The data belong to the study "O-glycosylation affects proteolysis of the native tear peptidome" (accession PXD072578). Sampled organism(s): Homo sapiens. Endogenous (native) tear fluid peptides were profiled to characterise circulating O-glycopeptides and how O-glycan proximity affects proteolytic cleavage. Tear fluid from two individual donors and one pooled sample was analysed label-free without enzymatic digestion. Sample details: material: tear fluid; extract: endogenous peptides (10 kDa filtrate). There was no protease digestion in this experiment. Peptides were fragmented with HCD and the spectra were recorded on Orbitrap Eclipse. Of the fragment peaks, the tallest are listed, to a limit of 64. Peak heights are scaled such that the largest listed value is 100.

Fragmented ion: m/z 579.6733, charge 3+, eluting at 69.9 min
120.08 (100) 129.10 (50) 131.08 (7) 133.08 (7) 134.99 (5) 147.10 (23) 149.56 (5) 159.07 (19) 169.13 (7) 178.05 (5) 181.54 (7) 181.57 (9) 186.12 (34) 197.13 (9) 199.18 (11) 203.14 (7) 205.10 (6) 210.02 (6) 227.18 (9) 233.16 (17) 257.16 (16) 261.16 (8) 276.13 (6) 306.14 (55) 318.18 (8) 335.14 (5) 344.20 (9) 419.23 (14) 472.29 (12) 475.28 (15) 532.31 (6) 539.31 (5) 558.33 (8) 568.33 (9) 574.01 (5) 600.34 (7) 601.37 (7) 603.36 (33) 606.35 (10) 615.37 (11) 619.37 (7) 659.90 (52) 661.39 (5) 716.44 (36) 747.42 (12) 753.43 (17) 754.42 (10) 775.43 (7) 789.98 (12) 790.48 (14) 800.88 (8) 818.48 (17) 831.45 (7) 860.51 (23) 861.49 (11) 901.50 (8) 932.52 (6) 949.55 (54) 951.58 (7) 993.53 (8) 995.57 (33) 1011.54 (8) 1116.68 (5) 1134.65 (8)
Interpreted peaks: y2 +LA = 203.14; y5 +KFQ = 606.35; y6 +F = 753.43; y8 +PV = 949.55; y8++ = 475.28; y10 +GK = 1134.65; y12++ +LA = 659.90; y13++ +L = 716.44; y14++ +F = 789.98; y15++ +G = 818.48; b2 +TG = 159.07; b3 +F = 306.14; b4 +L = 419.23; b5 +L = 532.31; b6 +A = 603.36; y8-NH3 = 932.52; a2 = 131.08; int(PV-CO) = 169.13; int(GK) = 186.12; int(PV) = 197.13; int(LL) = 227.18; int(FL-CO) = 233.16; int(AGK) = 257.16; int(FL) = 261.16; int(GFL) = 318.18; int(PVF) = 344.20; int(PVFKFQ) = 747.42; immonium F = 120.08; y14++ isotope = 790.48
Sequence: TGFLLAGKPVFKFQLA, almost certain
PTMs: none
Mass error: -2.6 ppm
Intensity explained: 63%
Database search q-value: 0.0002
Organism: Homo sapiens